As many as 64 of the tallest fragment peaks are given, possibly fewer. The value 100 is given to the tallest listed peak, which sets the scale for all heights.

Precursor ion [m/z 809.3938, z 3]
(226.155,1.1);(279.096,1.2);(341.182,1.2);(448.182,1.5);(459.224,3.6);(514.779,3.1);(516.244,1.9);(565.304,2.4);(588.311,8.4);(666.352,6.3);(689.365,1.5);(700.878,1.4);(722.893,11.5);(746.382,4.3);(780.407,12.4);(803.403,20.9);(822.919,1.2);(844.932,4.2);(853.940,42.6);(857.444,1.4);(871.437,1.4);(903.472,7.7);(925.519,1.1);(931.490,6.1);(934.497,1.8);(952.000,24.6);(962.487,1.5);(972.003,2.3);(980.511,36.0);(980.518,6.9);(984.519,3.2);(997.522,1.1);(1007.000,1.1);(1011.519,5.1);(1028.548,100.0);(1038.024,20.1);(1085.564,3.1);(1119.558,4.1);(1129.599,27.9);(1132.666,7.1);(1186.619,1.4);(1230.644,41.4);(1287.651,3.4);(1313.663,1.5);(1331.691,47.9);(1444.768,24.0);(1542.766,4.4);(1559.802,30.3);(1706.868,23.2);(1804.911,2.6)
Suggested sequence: GMYDGPVFDLTTTPKGGTPAGSTR (99%)
Mods: none | Molecular formula: C105H164N28O36S | Precursor error: +0.5 ppm | Bonds covered: 17 of 23 | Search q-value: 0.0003 | From protein: Dihydropyrimidinase-related protein 3 (Dpysl3, Q62188) | Location: 497-520 | Protein's organism: Mus musculus | Measured neutral mass: 2425.160 Da
Matched peaks: 226.155 [int PK] | 279.096 [int YD] | 459.224 [int PVFD] | 514.779 [y11++] | 565.304 [y12++] | 588.311 [y6+] | 666.352 [y14++] | 689.365 [y7+] | 722.893 [y15++] | 746.382 [y8+] | 780.407 [y16++] | 803.403 [y9+] | 844.932 [y17-H2O++] | 853.940 [y17++] | 903.472 [y18++] | 931.490 [y10+] | 952.000 [y19++] | 972.003 [y20-NH3++] | 980.511 [y20++] | 1011.519 [y11-NH3+] | 1028.548 [y11+] | 1038.024 [y21++] | 1119.558 [y22++] | 1129.599 [y12+] | 1230.644 [y13+] | 1331.691 [y14+] | 1444.768 [y15+] | 1542.766 [y16-NH3+] | 1559.802 [y16+] | 1706.868 [y17+]

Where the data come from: The sample comes from Mus musculus. Sample conditions: strain: CBB6F1; material: mandible (dentary); genotype: wild type; treatment: post-mortem at 21 °C; time: 24 h post-mortem. Enzymatic digestion was performed using trypsin. Source instrument: Q Exactive.